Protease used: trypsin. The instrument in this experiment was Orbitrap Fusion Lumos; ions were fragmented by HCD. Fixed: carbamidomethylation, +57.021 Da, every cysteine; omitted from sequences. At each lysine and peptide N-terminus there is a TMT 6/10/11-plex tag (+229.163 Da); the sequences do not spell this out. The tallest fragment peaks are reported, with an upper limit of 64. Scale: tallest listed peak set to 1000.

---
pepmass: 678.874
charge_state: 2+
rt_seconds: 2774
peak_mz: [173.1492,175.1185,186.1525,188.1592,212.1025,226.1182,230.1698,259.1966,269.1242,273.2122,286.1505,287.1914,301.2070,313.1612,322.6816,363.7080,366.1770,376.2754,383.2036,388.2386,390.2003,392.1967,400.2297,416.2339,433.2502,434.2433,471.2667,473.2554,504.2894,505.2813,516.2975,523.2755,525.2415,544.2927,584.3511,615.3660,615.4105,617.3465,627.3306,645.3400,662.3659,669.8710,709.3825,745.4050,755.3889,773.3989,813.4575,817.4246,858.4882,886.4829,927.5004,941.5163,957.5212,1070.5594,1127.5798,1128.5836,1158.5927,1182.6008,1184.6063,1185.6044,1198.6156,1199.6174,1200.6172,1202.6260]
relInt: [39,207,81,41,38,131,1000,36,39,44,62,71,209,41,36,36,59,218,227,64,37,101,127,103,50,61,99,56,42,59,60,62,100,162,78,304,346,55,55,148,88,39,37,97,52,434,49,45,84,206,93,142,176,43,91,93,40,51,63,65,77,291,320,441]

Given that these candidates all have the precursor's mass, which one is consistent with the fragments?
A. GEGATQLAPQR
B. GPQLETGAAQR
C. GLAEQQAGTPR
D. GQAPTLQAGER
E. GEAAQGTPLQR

A, peptide GEGATQLAPQR. How many b and y ions does each candidate match? 15 for A, 4 for B, 5 for C, 4 for D and 8 for E.

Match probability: 0.99
Annotated peaks: y1 (175.1185); cleaved tag (230.1698); a1 (259.1966); y2-NH3 (286.1505); b1 (287.1914); y3-NH3 (383.2036); a2 (388.2386); y3 (400.2297); b2 (416.2339); y4 (471.2667); b3 (473.2554); a4 (516.2975); b4 (544.2927); y5 (584.3511); a5 (617.3465); b5-H2O (627.3306); b5 (645.3400); p-H2O(2+) (669.8710); a6 (745.4050); b6-H2O (755.3889); b6 (773.3989); y7 (813.4575); a7 (858.4882); b7 (886.4829); y9 (941.5163); b8 (957.5212); y10 (1070.5594)